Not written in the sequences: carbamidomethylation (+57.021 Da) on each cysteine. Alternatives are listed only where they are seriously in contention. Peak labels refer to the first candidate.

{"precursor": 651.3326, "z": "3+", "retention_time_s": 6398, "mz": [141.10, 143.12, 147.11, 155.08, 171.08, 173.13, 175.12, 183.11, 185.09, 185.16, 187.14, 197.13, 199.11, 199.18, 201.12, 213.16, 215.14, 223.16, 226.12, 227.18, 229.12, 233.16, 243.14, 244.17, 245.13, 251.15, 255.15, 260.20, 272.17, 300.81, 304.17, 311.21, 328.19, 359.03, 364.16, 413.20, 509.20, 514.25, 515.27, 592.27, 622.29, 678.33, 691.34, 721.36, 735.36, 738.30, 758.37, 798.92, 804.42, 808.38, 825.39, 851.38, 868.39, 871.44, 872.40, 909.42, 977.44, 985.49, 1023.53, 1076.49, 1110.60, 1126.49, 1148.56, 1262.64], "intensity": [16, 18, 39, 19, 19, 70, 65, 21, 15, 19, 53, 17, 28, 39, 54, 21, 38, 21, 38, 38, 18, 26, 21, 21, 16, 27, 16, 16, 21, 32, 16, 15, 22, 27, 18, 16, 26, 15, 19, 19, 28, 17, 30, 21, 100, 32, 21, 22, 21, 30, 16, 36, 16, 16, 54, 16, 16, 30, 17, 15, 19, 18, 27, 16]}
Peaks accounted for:
ion	m/z
y1 +R	175.12
y2 +P	272.17
y4 +GW	515.27
y5 +Y	678.33
y6 +G	735.36
y7 +H	872.40
y8 +L	985.49
y9 +Y	1148.56
b3 +PEH	364.16
b5 +ID	592.27
b6 +V	691.34
b7 +I	804.42
y2-NH3	255.15
a2	199.11
internal-IDV	328.19
Top hit: PEHIDVIYLHGYGWPR (99%)
Modified residues: none
Theoretical neutral mass: 1950.9741 Da
Share of listed intensity explained: 29%
Species: Rattus norvegicus
Neutral mass: 1950.976 Da

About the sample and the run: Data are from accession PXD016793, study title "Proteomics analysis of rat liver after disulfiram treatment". Derived from Rattus norvegicus. Experimental condition: strain: Sprague-Dawley; material: liver; treatment: disulfiram; dose: 100 mg/kg body weight; medium: standard diet; time: 12 weeks. Digestion protease: trypsin. Instrument: Q Exactive (fragmentation by HCD).